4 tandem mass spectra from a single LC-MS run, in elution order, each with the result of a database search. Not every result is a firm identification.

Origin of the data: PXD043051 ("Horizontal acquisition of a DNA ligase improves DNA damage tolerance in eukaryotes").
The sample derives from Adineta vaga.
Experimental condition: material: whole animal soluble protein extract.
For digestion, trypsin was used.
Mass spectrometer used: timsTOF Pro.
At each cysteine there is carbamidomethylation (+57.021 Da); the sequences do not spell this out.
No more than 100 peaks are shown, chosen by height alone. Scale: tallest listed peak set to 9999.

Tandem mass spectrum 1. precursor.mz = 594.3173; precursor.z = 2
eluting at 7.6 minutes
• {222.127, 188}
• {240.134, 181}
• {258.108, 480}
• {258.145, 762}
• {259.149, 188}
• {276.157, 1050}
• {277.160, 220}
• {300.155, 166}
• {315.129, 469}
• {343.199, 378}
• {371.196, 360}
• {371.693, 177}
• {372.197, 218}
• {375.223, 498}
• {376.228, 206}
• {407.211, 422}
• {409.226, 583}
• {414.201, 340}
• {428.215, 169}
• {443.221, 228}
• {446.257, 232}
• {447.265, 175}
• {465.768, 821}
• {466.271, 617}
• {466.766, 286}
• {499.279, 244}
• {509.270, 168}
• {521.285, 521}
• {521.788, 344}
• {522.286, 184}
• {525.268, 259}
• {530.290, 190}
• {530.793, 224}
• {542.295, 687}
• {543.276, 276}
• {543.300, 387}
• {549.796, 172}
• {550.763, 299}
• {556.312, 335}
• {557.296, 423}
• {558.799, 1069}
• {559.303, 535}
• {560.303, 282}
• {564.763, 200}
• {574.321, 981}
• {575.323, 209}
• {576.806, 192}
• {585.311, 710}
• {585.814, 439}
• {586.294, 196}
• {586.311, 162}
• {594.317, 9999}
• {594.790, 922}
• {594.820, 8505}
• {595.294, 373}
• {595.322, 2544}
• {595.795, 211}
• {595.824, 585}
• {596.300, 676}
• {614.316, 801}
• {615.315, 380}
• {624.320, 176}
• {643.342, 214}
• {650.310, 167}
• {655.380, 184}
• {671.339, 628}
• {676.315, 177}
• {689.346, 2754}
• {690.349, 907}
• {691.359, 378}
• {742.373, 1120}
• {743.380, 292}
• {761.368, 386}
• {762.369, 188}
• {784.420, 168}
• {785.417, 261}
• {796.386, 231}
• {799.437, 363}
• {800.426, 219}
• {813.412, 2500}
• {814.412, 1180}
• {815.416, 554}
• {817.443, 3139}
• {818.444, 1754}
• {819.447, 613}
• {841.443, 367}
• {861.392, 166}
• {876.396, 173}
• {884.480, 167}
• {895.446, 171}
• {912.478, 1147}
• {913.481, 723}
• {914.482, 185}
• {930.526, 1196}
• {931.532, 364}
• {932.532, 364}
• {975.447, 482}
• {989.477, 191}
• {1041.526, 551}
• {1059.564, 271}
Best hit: unassigned

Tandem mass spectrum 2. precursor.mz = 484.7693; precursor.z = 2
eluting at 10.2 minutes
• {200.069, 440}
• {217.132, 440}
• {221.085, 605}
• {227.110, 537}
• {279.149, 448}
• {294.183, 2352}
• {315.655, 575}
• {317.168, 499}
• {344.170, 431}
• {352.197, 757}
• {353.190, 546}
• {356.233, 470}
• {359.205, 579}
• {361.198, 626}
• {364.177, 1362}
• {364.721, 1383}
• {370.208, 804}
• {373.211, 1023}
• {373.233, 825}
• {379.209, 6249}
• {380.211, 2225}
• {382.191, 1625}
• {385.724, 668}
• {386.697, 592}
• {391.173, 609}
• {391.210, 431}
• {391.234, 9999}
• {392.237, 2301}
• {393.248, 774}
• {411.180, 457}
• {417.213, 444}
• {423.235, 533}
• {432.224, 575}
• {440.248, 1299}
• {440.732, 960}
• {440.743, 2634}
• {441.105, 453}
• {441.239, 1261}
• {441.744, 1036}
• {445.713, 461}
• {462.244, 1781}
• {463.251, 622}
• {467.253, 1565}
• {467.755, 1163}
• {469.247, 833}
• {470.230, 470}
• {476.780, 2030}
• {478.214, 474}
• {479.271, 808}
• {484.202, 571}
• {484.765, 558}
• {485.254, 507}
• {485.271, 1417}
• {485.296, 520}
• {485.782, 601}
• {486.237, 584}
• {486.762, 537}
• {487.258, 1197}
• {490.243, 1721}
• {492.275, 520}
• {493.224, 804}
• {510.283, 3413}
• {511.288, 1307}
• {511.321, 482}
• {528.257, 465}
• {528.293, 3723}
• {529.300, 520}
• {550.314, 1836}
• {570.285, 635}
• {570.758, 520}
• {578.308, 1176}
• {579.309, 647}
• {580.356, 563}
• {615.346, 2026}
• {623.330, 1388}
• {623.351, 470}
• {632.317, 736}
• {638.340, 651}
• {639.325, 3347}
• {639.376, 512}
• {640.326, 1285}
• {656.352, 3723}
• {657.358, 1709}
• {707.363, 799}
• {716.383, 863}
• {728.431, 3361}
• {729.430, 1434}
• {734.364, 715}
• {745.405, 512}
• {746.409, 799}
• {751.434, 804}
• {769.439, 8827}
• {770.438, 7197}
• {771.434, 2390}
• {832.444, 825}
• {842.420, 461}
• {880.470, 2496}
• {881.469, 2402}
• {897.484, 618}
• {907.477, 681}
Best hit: AQLQHPFK
P(correct): 0.99
Other possibilities: none
Calculated monoisotopic mass: 967.5240 Da; Precursor error: +0.1 ppm; Backbone bonds with an ion: 6 of 7
Peak annotations: 294.183 y2+ | 391.234 y3+ | 528.293 y4+ | 656.352 y5+ | 769.439 y6+ | 897.484 y7+ | 441.239 b4+ | 578.308 b5+ | 510.283 y4-H2O+ | 639.325 y5-NH3+ | 880.470 y7-NH3+ | 440.732 y7-NH3++ | 423.235 b4-H2O+ | 550.314 a5+ | 370.208 int. QLQ | 379.209 int. LQH | 382.191 int. HPF | 380.211 int. LQH isotope | 392.237 y3+ isotope | 511.288 y4-H2O+ isotope | 529.300 y4+ isotope | 579.309 b5+ isotope | 640.326 y5-NH3+ isotope | 657.358 y5+ isotope | 770.438 y6+ isotope | 771.434 y6+ 2nd isotope | 881.469 y7-NH3+ isotope

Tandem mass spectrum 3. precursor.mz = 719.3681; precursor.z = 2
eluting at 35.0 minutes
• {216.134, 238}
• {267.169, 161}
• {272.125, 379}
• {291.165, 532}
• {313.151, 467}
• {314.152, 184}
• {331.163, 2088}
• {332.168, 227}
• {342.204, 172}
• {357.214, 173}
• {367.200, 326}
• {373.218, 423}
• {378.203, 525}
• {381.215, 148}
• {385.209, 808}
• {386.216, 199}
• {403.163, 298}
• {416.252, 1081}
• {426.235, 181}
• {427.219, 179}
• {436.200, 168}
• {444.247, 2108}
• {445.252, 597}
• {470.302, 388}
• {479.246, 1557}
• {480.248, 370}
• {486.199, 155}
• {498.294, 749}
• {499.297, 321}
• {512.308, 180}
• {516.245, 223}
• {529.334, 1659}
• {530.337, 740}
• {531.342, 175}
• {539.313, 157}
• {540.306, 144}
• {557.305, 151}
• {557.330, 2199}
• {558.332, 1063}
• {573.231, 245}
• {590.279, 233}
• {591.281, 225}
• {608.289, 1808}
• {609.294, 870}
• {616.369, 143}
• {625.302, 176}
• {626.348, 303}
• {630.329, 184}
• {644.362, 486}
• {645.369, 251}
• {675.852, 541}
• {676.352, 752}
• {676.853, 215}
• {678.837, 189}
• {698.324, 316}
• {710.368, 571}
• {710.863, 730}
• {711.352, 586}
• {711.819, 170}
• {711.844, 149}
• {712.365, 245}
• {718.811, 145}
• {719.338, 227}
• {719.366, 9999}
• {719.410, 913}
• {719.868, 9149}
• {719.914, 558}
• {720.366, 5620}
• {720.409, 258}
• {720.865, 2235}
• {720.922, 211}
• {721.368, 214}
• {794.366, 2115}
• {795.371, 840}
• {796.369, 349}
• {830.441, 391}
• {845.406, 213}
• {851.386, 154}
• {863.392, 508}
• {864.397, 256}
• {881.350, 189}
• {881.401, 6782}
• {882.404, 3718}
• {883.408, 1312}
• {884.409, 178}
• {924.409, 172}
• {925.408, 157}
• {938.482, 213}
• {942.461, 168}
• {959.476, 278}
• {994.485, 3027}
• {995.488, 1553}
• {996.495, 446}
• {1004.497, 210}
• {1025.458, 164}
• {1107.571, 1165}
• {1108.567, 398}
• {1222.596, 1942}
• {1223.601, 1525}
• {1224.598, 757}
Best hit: SKDLLSWETGSGR picked at isotope +2
P(correct): 0.99
Other possibilities: none
Calculated monoisotopic mass: 1434.7103 Da; Backbone bonds with an ion: 7 of 12
Peak annotations: 216.134 b2+ | 331.163 b3+ | 444.247 b4+ | 557.330 b5+ | 644.362 b6+ | 830.441 b7+ | 959.476 b8+ | 313.151 b3-H2O+ | 426.235 b4-H2O+ | 427.219 b4-NH3+ | 539.313 b5-H2O+ | 540.306 b5-NH3+ | 626.348 b6-H2O+ | 942.461 b8-NH3+ | 416.252 a4+ | 529.334 a5+ | 616.369 a6+ | 314.152 b3-H2O+ isotope | 332.168 b3+ isotope | 445.252 b4+ isotope | 530.337 a5+ isotope | 531.342 a5+ 2nd isotope | 558.332 b5+ isotope | 645.369 b6+ isotope

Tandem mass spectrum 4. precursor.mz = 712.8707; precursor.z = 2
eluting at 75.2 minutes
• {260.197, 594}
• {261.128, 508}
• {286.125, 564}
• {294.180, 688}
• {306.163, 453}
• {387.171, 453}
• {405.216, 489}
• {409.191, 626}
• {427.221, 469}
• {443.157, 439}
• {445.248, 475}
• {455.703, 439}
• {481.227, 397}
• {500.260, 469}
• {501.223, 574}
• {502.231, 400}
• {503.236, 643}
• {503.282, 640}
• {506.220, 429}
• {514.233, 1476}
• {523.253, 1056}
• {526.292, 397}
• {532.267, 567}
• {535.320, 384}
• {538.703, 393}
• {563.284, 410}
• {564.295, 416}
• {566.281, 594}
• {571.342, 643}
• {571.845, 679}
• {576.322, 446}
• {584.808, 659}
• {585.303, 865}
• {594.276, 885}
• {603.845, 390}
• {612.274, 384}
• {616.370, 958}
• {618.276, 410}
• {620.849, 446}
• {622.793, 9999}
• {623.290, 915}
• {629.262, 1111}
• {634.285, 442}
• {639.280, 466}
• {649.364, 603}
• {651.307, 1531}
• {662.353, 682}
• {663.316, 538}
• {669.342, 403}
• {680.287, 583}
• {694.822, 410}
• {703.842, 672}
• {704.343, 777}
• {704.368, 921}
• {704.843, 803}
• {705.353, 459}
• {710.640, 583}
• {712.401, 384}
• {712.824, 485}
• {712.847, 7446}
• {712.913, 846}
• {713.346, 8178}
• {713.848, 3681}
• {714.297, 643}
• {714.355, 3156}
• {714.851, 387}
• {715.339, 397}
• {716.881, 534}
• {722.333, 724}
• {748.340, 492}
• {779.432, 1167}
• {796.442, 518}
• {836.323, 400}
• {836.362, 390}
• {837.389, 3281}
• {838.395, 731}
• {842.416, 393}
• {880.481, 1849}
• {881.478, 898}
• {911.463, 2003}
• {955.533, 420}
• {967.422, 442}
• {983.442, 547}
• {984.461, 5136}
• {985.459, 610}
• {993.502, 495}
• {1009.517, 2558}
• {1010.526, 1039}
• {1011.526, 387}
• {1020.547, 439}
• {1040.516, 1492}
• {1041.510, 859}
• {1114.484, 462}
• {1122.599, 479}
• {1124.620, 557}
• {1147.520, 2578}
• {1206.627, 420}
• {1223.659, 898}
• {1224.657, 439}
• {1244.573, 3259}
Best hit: AMPLETYLNELK picked at isotope +3
P(correct): 0.90
Other possibilities: none
Calculated monoisotopic mass: 1420.7272 Da; Backbone bonds with an ion: 7 of 11
Peak annotations: 260.197 y2+ | 503.282 y4+ | 616.370 y5+ | 779.432 y6+ | 880.481 y7+ | 1009.517 y8+ | 1122.599 y9+ | 881.478 y7+ isotope | 1010.526 y8+ isotope | 1011.526 y8+ 2nd isotope